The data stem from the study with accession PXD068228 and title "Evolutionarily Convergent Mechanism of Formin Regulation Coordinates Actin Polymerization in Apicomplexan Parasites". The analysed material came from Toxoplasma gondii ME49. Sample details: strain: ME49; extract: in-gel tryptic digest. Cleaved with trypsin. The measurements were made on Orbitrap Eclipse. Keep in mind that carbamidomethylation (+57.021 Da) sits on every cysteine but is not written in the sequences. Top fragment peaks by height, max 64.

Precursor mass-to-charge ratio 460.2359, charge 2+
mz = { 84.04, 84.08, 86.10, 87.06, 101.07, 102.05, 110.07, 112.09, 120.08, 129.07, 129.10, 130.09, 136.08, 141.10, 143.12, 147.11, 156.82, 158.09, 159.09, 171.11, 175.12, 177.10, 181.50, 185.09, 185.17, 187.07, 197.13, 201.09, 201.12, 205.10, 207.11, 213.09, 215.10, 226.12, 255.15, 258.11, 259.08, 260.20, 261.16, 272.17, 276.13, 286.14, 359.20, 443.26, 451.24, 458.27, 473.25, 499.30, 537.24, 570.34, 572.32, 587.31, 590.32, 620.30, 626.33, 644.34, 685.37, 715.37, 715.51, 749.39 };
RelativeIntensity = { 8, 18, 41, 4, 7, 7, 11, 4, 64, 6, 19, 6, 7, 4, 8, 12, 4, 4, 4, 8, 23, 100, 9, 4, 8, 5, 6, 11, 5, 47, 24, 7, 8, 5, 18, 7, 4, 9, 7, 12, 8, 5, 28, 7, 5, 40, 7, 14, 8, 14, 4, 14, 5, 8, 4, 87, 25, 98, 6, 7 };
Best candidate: GFAGEVSPR
P(correct): 99%
PTMs: none
Chemical formula: C40H62N12O13
Share of listed intensity explained: 63%
Bonds covered: 7 of 8
Protein's organism: Toxoplasma gondii
Assignments: 84.04 Imm-E-H2O, 101.07 int. AG-CO, 102.05 Imm-E, 112.09 Imm-R-NH3, 120.08 Imm-F, 129.07 int. AG, 158.09 y1-NH3, 175.12 y1, 177.10 a2, 185.09 int. SP, 187.07 int. GE, 205.10 b2, 255.15 y2-NH3, 258.11 int. AGE, 272.17 y2, 276.13 b3, 286.14 int. GEV, 359.20 y3, 458.27 y4, 587.31 y5, 626.33 y6-H2O, 644.34 y6, 715.37 y7